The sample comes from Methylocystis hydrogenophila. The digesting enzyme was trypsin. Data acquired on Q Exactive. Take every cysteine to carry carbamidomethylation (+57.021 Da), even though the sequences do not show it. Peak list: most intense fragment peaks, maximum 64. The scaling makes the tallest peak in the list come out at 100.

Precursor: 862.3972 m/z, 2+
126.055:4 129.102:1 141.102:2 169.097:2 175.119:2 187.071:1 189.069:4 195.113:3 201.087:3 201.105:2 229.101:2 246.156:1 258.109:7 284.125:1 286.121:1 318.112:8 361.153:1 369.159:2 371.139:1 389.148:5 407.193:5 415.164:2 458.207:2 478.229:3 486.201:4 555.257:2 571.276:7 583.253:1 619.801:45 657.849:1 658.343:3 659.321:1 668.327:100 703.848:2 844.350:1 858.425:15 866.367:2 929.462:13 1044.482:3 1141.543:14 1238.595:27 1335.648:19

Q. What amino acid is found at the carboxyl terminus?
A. That is arginine (R).

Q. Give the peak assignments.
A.
internal-AP-CO: 141.10
internal-AP: 169.10
y1: 175.12
internal-GE: 187.07
b2: 189.07
internal-PP: 195.11
internal-EA: 201.09
y2: 246.16
internal-GEA: 258.11
internal-PDA: 284.13
b3: 318.11
a4: 361.15
b4-H2O: 371.14
b4: 389.15
internal-PPPD: 407.19
a5: 458.21
internal-PPPDA: 478.23
b5: 486.20
a6: 555.26
y12++: 571.28
b6: 583.25
y13++: 619.80
y14-H2O++: 659.32
y14++: 668.33
y15++: 703.85
y9: 858.43
b9: 866.37
y10: 929.46
y11: 1044.48
y12: 1141.54
y13: 1238.60
y14: 1335.65

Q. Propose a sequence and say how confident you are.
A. MGEAPPPDAPGCAGAVAR [very high]

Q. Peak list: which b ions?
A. b2, b3, b4, b5, b6 and b9.

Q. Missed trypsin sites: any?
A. Missed cleavages: none.